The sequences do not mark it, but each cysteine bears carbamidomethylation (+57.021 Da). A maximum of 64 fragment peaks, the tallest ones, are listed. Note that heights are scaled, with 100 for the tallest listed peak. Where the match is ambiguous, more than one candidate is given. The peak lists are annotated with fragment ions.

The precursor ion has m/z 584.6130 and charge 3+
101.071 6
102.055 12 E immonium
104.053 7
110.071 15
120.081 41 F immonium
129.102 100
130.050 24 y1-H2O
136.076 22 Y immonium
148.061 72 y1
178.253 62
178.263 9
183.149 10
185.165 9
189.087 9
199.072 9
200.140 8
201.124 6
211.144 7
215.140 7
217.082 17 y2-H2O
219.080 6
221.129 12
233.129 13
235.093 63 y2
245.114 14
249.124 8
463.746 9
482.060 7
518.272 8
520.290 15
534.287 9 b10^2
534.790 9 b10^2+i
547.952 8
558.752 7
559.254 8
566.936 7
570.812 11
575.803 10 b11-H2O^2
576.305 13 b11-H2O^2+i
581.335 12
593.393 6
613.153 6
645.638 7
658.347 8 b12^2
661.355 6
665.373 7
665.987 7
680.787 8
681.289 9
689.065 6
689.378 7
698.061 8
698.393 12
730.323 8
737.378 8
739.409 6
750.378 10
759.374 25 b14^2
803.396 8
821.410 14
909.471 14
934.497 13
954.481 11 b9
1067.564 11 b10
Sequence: TGRSKGYGFITFSDSE
Estimated confidence: good
PTMs: none | Elemental formula: C77H114N20O27 | Calculated monoisotopic mass: 1750.8162 Da | Mass error: +0.5 ppm | Bonds covered: 5 of 15 | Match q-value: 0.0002 | Measured neutral mass: 1750.817 Da | Order taken from the database: T1-F9, T11-F12, S13-D14

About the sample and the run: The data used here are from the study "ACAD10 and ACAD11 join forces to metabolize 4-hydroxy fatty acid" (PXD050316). Sample species: Homo sapiens. The sample: material: cell lysate affinity pull-down; extract: anti-HA pull-down. The protease here was Glu-C. Instrument = Orbitrap Fusion Lumos; fragmentation = HCD.